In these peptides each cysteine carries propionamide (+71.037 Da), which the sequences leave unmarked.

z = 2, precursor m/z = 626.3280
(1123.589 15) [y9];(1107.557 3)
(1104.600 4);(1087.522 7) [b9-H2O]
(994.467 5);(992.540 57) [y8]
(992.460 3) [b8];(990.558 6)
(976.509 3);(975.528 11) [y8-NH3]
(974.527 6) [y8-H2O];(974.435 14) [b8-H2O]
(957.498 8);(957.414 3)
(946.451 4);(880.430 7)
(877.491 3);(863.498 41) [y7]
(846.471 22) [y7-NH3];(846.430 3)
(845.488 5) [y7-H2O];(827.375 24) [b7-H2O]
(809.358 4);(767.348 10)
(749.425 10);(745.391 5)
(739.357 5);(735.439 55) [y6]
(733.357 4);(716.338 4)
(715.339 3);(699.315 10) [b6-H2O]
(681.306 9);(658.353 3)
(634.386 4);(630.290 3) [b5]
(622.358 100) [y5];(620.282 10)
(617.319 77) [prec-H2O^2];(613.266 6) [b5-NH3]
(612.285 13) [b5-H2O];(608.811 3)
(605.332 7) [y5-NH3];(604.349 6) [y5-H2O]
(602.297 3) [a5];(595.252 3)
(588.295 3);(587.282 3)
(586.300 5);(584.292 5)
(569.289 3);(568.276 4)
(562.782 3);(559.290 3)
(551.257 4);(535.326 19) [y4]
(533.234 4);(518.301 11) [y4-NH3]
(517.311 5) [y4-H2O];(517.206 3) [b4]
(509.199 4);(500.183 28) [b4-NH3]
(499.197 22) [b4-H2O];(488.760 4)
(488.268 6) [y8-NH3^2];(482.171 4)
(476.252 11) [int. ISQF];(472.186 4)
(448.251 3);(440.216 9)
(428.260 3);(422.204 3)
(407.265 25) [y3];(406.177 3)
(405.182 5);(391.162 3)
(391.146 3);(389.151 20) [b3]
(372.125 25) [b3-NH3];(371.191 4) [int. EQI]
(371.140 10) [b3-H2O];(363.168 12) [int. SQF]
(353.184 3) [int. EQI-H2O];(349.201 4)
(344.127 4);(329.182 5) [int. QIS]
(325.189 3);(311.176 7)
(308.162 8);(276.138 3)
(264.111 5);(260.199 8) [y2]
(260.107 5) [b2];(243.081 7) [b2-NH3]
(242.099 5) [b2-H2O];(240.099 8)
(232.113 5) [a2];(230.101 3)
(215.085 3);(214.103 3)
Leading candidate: QMEQISQFLK
Reliability: 99%
Modified residues: none
Calculated monoisotopic mass: 1250.6329 Da
Explained intensity: 74%
Precursor neutral mass: 1250.641 Da

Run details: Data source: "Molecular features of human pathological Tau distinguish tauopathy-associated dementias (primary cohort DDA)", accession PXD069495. The sample was taken from Homo sapiens. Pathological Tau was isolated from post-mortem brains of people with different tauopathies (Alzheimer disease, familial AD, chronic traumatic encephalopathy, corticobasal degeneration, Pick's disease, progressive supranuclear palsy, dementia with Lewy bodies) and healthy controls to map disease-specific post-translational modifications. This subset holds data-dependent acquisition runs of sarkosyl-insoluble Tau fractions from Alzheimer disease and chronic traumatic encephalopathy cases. Sample conditions: material: cerebral cortex; clinical group: chronic traumatic encephalopathy; extract: sarkosyl-insoluble fraction. The protease used was trypsin. Data were collected on timsTOF Pro.